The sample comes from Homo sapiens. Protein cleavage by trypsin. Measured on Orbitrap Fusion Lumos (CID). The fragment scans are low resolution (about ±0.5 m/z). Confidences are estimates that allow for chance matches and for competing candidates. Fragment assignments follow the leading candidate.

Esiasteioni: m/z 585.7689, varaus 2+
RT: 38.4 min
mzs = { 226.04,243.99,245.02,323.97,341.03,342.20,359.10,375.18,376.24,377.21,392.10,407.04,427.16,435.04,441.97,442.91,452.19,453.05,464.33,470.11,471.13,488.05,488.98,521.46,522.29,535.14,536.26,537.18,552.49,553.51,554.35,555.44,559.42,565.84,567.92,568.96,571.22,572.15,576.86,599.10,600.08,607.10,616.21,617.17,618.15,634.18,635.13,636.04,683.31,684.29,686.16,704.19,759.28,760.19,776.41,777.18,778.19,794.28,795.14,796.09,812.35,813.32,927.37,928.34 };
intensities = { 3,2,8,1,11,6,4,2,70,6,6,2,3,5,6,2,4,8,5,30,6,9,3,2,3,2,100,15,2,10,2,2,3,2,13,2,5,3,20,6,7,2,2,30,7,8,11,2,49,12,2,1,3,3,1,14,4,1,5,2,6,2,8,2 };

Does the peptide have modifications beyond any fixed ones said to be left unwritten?
Yes. Reportable: carbamidomethylation on C6 and a TMT 6/10/11-plex tag on K7.

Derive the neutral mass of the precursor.
Neutral mass: 1169.523 Da; formula: (m/z − 1.00728) × 2.

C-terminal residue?
K = lysine.

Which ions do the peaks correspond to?
226.04 [b2-H2O] | 341.03 [b3-H2O] | 359.10 [b3] | 376.24 [y1] | 377.21 [y1+i] | 470.11 [b4-H2O] | 488.05 [b4] | 488.98 [b4+i] | 536.26 [y2] | 537.18 [y2+i] | 576.86 [prec-H2O^2] | 617.17 [b5-H2O] | 635.13 [b5] | 636.04 [b5+i] | 683.31 [y3] | 684.29 [y3+i] | 777.18 [b6-H2O] | 795.14 [b6] | 796.09 [b6+i] | 812.35 [y4] | 813.32 [y4+i] | 927.37 [y5] | 928.34 [y5+i]

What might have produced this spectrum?
1) ENDEFC(+57.02)K(+229.16) | 99%

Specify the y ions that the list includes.
y1, y2, y3, y4 and y5.

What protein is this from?
Sorbitol dehydrogenase (SORD, Q00796), residues 101 to 107.

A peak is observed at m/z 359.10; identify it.
m/z 359.10 is b3: the first 3 residues (END), charge 1+.

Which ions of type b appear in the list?
b3, b4, b5 and b6.